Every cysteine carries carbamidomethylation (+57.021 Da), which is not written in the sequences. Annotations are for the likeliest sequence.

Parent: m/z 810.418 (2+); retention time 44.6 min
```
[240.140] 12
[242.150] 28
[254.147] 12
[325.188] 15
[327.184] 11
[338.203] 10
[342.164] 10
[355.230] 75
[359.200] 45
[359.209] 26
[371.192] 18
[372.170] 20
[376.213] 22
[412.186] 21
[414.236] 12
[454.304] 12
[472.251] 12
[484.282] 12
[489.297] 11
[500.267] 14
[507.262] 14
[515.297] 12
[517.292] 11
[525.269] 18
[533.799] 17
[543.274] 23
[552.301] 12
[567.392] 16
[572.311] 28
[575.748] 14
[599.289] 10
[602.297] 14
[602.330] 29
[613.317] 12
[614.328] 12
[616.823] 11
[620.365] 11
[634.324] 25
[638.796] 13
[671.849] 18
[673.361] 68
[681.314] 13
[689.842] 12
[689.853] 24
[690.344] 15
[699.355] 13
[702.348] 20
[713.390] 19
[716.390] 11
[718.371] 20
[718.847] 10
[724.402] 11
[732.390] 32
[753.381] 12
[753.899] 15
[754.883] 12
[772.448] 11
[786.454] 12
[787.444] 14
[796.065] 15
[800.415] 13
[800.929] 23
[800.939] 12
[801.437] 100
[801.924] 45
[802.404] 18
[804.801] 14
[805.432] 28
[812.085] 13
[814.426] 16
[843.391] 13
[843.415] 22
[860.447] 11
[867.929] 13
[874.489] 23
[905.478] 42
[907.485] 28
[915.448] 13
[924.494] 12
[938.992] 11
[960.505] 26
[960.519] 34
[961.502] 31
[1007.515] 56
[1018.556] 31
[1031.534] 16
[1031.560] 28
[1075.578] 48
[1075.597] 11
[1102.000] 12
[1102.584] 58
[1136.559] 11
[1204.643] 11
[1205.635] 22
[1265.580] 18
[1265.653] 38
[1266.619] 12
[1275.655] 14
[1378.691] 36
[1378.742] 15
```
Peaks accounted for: y3 +TQK at 376.213; y4 +I at 489.297; y6 +DQ at 732.390; y7 +Q at 860.447; y8 +F at 1007.515; y9 +E at 1136.559; y10 +E at 1265.580; y11 +L at 1378.691; y11^2+ at 689.842; b2 +LQ at 242.150; b3 +L at 355.230; b4 +E at 484.282; b5 +E at 613.317; y7-17 at 843.415; b3-17 at 338.203; y11^2+ 13C at 690.344
Putative IDs:
1. LQLEEFQDQITQK (99%)
Molecular formula: C71H114N18O25
Theoretical neutral mass: 1618.8203 Da
Intensity explained: 18%
Cleavages seen: 8 of 12
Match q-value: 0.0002
Organism: Candidatus Lokiarchaeum
Precursor neutral mass: 1618.821 Da
Order taken from the database: L1-Q2, D8-Q9, T11-K13

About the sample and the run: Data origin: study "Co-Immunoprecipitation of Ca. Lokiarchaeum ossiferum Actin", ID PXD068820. Species: Candidatus Lokiarchaeum ossiferum. enzyme=trypsin. The mass spectrometer used for acquisition was timsTOF HT.